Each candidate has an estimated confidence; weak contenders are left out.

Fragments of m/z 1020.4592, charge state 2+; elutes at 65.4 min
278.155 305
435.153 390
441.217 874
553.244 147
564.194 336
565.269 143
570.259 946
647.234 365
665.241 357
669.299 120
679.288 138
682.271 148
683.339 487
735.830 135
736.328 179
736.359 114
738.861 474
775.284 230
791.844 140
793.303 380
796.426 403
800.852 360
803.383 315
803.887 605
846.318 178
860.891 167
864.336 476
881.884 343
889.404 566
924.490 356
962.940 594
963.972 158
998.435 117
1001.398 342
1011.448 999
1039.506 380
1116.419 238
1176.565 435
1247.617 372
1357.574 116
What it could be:
- DFGDETQAHDQLLEYMK, probability 99%
Mods: none; Elemental formula: C88H130N22O32S; Intensity explained: 91%; Bond coverage: 15 of 16; Observed mass: 2038.904 Da; Order not fixed by the main ion series: M16-K17
Peak assignments:
| m/z | ion |
|---|---|
| 278.16 | y2+ |
| 441.22 | y3+ |
| 570.26 | y4+ |
| 683.34 | y5+ |
| 796.43 | y6+ |
| 924.49 | y7+ |
| 1039.51 | y8+ |
| 1176.57 | y9+ |
| 1247.62 | y10+ |
| 738.86 | y12++ |
| 803.38 | y13++ |
| 860.89 | y14++ |
| 889.40 | y15++ |
| 962.94 | y16++ |
| 435.15 | b4+ |
| 564.19 | b5+ |
| 665.24 | b6+ |
| 793.30 | b7+ |
| 864.34 | b8+ |
| 1001.40 | b9+ |
| 1116.42 | b10+ |
| 1357.57 | b12+ |
| 679.29 | b12++ |
| 735.83 | b13++ |
| 881.88 | b15++ |
| 647.23 | b6-H2O+ |
| 775.28 | b7-H2O+ |
| 846.32 | b8-H2O+ |
| 791.84 | b14-NH3++ |
| 1011.45 | precursor-H2O++ |
| 736.33 | b13++ isotope |
| 803.89 | y13++ isotope |

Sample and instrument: The analysed material came from Adineta vaga. Bdelloid rotifer Adineta vaga was exposed to X-ray radiation and its soluble proteome was compared with non-irradiated animals at several times after irradiation. The aim was to find proteins induced by ionizing radiation, such as a horizontally acquired DNA ligase. Sample conditions: material: whole animal soluble protein extract. The peptides come from proteins digested with trypsin. For these measurements the instrument was timsTOF Pro.